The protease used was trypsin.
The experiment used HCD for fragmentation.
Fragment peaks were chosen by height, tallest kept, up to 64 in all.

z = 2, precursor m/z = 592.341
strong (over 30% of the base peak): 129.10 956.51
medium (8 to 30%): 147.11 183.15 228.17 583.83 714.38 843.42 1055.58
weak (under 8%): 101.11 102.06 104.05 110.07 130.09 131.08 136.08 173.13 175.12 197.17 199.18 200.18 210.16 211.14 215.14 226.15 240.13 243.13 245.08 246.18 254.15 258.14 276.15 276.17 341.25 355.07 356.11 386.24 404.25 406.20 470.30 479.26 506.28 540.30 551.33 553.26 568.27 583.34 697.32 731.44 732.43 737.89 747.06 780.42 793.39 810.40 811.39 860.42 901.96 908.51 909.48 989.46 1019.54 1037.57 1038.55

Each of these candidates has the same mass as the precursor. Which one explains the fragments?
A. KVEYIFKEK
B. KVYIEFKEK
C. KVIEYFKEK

Answer: C
The matched b and y ions number 10 for A, 10 for B and 14 for C.

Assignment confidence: 99%
Ions assigned:
mz,ion
147.11,y1
276.15,y2
404.25,y3
551.33,y4
714.38,y5
843.42,y6
956.51,y7
1055.58,y8
228.17,b2
341.25,b3
470.30,b4
780.42,b6
908.51,b7
1037.57,b8
129.10,y1-H2O
130.09,y1-NH3
258.14,y2-H2O
386.24,y3-H2O
1038.55,y8-NH3
210.16,b2-H2O
211.14,b2-NH3
1019.54,b8-H2O
101.11,a1
200.18,a2
583.34,precursor-H2O++
583.83,precursor-NH3++
215.14,internal IE-CO
243.13,internal IE
276.17,internal FK
406.20,internal IEY
553.26,internal IEYF
568.27,internal EYFK
102.06,imm(E)
136.08,imm(Y)